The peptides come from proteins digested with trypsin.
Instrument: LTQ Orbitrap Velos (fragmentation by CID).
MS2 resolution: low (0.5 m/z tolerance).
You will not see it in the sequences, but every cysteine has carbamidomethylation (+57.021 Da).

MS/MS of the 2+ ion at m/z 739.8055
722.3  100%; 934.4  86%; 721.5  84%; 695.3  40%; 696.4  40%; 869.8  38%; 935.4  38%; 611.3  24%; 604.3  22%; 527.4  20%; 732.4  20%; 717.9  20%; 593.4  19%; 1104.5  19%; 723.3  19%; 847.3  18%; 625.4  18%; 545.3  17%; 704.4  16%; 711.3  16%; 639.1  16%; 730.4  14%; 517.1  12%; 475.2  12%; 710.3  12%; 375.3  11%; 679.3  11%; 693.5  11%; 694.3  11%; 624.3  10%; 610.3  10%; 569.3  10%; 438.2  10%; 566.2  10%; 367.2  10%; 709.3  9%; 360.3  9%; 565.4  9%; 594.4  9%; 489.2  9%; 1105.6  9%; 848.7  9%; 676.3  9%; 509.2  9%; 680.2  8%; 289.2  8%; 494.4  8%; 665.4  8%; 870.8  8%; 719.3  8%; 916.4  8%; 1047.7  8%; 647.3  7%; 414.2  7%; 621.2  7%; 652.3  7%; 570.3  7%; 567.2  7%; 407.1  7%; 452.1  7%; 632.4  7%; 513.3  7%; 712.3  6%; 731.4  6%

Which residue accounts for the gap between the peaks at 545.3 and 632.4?
Gap: 87.1 | Match: serine (S) | Residue mass: 87.0

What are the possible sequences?
SDGDGLSDGAEDANR
Match confidence: high, 99%

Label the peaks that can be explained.
289.2 y2, 360.3 y3, 375.3 b4, 414.2 b5-H2O, 475.2 y4, 517.1 a6, 527.4 b6-H2O, 545.3 b6, 604.3 y5, 610.3 y12(2+), 632.4 b7, 639.1 y13(2+), 719.3 a8, 732.4 y7, 847.3 y8, 916.4 y9-H2O, 934.4 y9, 935.4 y9 isotope, 1047.7 y10, 1104.5 y11, 1105.6 y11 isotope

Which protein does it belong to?
Lipoprotein (MXAN_0962, Q1DDQ0), residues 182 to 196.

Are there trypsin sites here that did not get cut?
No.

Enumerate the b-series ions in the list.
b4, b6 and b7.